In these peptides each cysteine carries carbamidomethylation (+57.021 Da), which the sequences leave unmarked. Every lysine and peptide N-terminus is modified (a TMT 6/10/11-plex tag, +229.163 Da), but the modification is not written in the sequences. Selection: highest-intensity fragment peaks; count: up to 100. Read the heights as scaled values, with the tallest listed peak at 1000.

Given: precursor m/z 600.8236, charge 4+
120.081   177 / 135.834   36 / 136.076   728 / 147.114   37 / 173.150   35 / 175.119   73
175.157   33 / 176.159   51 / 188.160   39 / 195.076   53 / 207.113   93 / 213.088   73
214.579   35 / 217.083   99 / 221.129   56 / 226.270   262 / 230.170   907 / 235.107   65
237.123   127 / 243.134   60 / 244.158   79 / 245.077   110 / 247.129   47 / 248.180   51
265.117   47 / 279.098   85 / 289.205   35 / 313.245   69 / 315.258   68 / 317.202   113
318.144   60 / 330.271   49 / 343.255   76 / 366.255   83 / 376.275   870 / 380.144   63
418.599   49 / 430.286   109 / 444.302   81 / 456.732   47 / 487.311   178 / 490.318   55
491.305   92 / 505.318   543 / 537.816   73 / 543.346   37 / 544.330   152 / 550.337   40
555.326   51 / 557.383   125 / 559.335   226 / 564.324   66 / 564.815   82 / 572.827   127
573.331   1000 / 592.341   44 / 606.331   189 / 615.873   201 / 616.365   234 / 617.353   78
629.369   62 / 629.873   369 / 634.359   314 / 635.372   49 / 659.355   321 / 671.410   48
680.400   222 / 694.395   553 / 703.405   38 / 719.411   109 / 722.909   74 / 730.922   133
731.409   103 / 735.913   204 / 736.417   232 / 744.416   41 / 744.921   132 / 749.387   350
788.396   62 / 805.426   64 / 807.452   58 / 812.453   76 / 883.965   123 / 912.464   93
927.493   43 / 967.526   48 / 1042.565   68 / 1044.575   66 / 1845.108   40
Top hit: SLNDEKLETYDEEK (99%)
Modified residues: only the fixed ones
Explained intensity: 63%
Protein's organism: Homo sapiens
Measured neutral mass: 2399.265 Da
Stretches of unproven order: none
Matched peaks: y1+ (376.275) | y2+ (505.318) | y3+ (634.359) | y4+ (749.387) | y5++ (456.732) | b1+ (317.202) | b2+ (430.286) | b3+ (544.330) | b4+ (659.355) | b5+ (788.396) | b6++ (573.331) | b7++ (629.873) | b8++ (694.395) | b9++ (744.921) | b11++ (883.965) | y2-H2O+ (487.311) | y2-H2O++ (244.158) | b6-H2O++ (564.324) | b6-NH3++ (564.815) | b9-H2O++ (735.913) | a1+ (289.205) | int. DE-CO (217.083) | int. TY-CO (237.123) | int. LE (243.134) | int. DE (245.077) | int. TY (265.117) | int. YD (279.098) | int. TYD (380.144) | immonium Y (136.076) | intact tag (230.170) | b9-H2O++ isotope (736.417)

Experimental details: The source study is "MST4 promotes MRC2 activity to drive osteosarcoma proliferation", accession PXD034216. Sample from Homo sapiens. The sample: strain: SaOS-2; material: osteosarcoma cells; tmt mix: MST4 overexpression and empty vector control, three replicates each. Cleavage enzyme: trypsin. Spectra were recorded on Orbitrap Fusion using HCD fragmentation.